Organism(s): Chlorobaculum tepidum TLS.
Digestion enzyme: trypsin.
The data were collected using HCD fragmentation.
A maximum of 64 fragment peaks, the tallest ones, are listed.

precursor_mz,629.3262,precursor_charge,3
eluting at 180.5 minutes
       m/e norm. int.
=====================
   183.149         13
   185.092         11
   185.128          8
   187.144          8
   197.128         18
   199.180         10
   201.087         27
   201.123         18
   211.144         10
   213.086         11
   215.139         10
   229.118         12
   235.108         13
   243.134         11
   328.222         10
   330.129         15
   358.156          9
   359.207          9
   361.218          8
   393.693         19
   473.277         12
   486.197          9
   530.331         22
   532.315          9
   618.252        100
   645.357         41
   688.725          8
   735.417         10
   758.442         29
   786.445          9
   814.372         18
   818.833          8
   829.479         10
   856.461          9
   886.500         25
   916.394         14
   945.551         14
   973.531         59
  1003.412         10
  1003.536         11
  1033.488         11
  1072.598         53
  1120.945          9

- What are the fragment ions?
  y4: 530.331
y5 +D: 645.357
y6 +L: 758.442
y7 +A: 829.479
y8 +G: 886.500
y9 +S: 973.531
y10 +V: 1072.598
b2 +DP: 213.086
b6: 618.252
b8 +PV: 814.372
b5-H2O: 486.197
a2: 185.092
int(AL): 185.128
int(PV): 197.128
int(LD-CO): 201.123
int(EL-CO): 215.139
int(LD): 229.118
int(FS): 235.108
int(EL): 243.134

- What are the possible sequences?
  * DPFSGNPVVSGALDELLR: 99%

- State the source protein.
  Iron compound ABC transporter, ATP-binding protein (CT0943, Q8KDV1), residues 253 to 270.